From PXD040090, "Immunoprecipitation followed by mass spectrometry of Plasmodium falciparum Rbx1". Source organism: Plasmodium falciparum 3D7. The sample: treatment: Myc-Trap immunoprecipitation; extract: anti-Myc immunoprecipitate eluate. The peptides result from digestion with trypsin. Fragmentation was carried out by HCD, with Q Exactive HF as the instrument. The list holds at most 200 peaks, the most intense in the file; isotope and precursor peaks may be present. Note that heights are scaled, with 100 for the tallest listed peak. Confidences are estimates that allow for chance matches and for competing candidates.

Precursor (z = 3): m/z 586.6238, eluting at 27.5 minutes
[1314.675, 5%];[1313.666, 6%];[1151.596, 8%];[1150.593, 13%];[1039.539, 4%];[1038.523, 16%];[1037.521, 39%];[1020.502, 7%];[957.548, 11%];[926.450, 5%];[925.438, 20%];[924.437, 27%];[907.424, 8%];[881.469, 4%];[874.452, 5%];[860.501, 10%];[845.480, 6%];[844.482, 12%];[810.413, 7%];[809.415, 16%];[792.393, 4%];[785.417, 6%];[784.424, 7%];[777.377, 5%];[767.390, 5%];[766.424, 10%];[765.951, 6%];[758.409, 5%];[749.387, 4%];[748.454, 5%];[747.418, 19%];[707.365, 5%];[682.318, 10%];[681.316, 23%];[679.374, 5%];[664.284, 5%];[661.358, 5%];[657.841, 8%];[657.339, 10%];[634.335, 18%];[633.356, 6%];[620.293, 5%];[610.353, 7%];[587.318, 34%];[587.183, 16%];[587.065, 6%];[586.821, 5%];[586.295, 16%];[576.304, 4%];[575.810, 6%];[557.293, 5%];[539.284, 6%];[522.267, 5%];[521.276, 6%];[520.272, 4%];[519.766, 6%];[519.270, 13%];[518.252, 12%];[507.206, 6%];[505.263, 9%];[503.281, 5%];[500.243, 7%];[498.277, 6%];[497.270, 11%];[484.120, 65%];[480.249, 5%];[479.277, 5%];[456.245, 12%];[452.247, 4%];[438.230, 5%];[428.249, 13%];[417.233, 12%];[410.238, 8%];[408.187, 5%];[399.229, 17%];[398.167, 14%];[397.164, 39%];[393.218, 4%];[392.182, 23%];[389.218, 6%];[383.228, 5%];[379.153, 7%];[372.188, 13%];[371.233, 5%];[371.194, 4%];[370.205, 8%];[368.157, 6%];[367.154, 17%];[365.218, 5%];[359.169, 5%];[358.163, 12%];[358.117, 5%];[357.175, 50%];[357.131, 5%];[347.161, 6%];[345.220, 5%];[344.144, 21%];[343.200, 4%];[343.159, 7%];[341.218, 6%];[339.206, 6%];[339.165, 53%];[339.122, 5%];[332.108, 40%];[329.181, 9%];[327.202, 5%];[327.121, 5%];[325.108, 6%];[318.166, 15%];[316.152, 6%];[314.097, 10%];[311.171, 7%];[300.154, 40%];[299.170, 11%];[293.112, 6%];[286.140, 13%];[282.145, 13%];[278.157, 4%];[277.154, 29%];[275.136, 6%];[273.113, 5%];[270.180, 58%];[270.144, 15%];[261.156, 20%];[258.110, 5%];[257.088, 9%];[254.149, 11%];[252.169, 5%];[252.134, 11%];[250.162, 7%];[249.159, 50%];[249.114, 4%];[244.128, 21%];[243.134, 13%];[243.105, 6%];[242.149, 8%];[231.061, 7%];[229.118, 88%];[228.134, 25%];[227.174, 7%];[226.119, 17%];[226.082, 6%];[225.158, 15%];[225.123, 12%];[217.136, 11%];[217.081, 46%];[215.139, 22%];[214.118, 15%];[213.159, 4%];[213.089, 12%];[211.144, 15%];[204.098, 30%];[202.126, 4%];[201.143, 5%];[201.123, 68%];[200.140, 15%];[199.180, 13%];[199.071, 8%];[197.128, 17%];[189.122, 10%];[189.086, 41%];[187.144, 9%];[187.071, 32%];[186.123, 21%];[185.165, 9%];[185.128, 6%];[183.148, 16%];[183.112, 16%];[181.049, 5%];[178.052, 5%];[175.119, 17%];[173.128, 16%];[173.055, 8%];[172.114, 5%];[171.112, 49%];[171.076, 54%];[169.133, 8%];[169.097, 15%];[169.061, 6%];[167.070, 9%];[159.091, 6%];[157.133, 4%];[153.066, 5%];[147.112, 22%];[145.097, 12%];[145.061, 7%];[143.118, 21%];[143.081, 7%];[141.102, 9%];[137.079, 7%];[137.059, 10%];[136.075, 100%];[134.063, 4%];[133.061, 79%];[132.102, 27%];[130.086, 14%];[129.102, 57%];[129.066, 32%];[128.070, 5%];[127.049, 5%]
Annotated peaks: 147.112: y1 +K, 261.156: y2 +N, 389.218: y3 +Q, 518.252: y4 +E, 681.316: y5 +Y, 809.415: y6 +K, 924.437: y7 +D, 1037.521: y8 +L, 519.270: y8++, 1150.593: y9 +L, 575.810: y9++, 1313.666: y10 +Y, 657.339: y10++, 217.081: b2 +TD, 332.108: b3 +D, 539.284: b9++, 129.102: y1-H2O, 130.086: y1-NH3, 244.128: y2-NH3, 372.188: y3-NH3, 500.243: y4-H2O, 664.284: y5-NH3, 792.393: y6-NH3, 907.424: y7-NH3, 1020.502: y8-NH3, 199.071: b2-H2O, 314.097: b3-H2O, 189.086: a2, 344.144: internal DDI, 392.182: internal DIY, 505.263: internal DIYL, 507.206: internal DDIY, 520.272: internal LDKY, 136.075: imm(Y), 137.079: imm(Y) isotope, 657.841: y10++ isotope, 682.318: y5 isotope, 810.413: y6 isotope, 925.438: y7 isotope, 1038.523: y8 isotope, 1151.596: y9 isotope, 1314.675: y10 isotope
Peptide matches:
- TDDIYLLDKYEQNK [0.99]
PTMs: none
Formula: C78H120N18O28
Precursor mass error: -1.3 ppm
Measured neutral mass: 1756.850 Da
Order not shown by the fragments: T1-D2